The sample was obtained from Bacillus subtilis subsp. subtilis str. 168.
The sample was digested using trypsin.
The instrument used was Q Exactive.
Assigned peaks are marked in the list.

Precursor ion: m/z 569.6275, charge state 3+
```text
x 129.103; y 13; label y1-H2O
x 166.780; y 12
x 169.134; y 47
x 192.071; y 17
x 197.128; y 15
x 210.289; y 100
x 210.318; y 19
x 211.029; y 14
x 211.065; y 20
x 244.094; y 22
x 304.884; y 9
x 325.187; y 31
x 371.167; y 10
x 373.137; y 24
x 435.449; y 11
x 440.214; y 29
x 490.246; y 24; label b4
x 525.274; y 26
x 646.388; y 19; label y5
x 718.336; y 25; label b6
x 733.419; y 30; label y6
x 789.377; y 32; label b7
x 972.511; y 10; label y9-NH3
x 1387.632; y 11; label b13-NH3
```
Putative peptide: MRTTPMANASTIERK
Assignment confidence: 90%
Not ruled out: n/a
Bonds covered: 5 of 14
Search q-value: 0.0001